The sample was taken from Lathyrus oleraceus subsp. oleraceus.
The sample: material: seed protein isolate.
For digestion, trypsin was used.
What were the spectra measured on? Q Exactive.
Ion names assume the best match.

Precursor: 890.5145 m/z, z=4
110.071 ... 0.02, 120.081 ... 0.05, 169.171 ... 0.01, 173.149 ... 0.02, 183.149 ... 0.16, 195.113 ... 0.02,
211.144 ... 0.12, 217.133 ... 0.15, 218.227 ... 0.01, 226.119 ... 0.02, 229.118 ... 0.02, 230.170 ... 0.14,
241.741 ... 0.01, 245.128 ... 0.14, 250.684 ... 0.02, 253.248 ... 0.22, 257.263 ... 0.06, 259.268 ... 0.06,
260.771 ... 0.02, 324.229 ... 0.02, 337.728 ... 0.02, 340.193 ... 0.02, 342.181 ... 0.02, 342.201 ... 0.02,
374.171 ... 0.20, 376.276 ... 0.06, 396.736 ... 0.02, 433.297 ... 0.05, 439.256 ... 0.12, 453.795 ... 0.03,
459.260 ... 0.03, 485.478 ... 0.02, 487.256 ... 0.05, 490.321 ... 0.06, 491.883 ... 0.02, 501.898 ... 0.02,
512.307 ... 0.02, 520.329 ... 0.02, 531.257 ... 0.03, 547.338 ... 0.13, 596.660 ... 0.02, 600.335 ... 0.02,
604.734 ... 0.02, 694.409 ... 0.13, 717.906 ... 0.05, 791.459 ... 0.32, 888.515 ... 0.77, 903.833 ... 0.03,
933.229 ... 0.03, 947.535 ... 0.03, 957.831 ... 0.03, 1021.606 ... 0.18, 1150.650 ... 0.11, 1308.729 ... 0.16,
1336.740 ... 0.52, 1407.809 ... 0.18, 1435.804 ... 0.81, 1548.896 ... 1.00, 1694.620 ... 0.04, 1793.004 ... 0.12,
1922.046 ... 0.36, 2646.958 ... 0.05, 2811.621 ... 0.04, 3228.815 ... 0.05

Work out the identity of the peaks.
imm F = 120.081; int. LP-CO = 183.149; int. PP = 195.113; int. LP = 211.144; int. PF-CO = 217.133; int. ID = 229.118; intact tag = 230.170; int. PF = 245.128; int. PII = 324.229; int. PPF = 342.181; int. EIV = 342.201; int. PFE = 374.171; y1 = 376.276; int. EIVP = 439.256; b4++ = 453.795; int. LPFE = 487.256; y2 = 490.321; y3 = 547.338; y4 = 694.409; y5 = 791.459; y6 = 888.515; b5 = 1021.606; b6 = 1150.650; a7 = 1308.729; b7 = 1336.740; y11-H2O = 1407.809; b8 = 1435.804; b9 = 1548.896; b11 = 1793.004; b12 = 1922.046

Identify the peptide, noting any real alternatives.
1. [TMT6plex]-YGVK[TMT6plex]DEWVLPFEIVPIIDVPPFGNK[TMT6plex]: almost certain

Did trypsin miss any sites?
Count: 1. Location: after K4.